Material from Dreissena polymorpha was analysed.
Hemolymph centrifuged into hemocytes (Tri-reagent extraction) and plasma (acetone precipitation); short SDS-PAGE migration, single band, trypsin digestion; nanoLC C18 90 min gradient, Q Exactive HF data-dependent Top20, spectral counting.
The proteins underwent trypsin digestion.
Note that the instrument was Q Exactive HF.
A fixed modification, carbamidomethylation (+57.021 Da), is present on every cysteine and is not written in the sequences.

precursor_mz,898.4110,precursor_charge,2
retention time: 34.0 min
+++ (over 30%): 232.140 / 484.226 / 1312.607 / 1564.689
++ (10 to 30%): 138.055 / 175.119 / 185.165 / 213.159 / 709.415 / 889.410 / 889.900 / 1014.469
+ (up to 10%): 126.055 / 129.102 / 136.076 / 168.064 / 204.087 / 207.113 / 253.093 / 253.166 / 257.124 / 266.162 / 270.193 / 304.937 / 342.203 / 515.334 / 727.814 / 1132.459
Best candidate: LVEYVCNYRDHDGR
Est. probability: 0.90
Runners-up: none
Formula: C76H114N24O25S | Calculated monoisotopic mass: 1794.8108 Da | Precursor mass error: -1.8 ppm | Cleavages seen: 5 of 13 | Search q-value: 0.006 | Organism: Dreissena polymorpha | Order taken from the database: L1-V2, Y4-D10, H11-D12
Assignments: 136.076 (immonium Y), 175.119 (y1), 185.165 (a2), 213.159 (b2), 232.140 (y2), 253.093 (internal-DH), 342.203 (b3), 484.226 (y4), 727.814 (y11++), 889.410 (p-H2O++), 889.900 (p-NH3++), 1312.607 (b10), 1564.689 (b12)